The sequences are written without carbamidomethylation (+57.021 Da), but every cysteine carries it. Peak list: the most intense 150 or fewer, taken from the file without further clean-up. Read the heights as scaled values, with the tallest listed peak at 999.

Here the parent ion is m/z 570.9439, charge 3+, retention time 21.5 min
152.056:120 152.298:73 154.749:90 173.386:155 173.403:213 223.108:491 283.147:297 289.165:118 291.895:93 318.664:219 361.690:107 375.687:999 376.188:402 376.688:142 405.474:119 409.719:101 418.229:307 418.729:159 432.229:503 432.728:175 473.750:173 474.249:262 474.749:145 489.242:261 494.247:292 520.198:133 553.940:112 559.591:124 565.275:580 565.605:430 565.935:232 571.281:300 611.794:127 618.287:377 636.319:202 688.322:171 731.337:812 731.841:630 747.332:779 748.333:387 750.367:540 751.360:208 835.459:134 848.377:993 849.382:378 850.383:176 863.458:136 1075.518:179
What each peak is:
* 283.147 = b5^2+
* 289.165 = y2
* 318.664 = b6^2+
* 375.687 = b7^2+
* 376.188 = b7^2+ M+1
* 376.688 = b7^2+ M+2
* 432.229 = b8^2+
* 432.728 = b8^2+ M+1
* 473.750 = b9-H2O^2+
* 474.249 = b9-NH3^2+
* 474.749 = b9-NH3^2+ M+1
* 489.242 = y4
* 494.247 = b4
* 565.275 = b5
* 611.794 = b11^2+
* 618.287 = y5
* 636.319 = b6
* 747.332 = y6
* 748.333 = y6 M+1
* 750.367 = b7
* 835.459 = a8
* 848.377 = y7
* 849.382 = y7 M+1
* 850.383 = y7 M+2
* 863.458 = b8
* 1075.518 = y9
Ranking:
1. AREHAANLTQ[+0.9840]Q[+0.9840]AENR (confidence 99%)
Theoretical neutral mass: 1709.8081 Da
Bond coverage: 9 of 14
Stretches of unproven order: A1-H4, A12-E13, N14-R15

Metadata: This one is from Ferrimicrobium acidiphilum DSM 19497. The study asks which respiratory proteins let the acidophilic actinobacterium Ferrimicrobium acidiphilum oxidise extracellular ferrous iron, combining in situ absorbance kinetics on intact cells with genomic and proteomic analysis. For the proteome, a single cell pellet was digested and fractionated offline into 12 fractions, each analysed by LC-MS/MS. Conditions of this sample: run type: fraction series; strain: DSM 19497; material: cells; fraction: basic reverse phase fraction 02. Enzyme used for proteolysis: trypsin. Data were collected with HCD fragmentation on Orbitrap Fusion.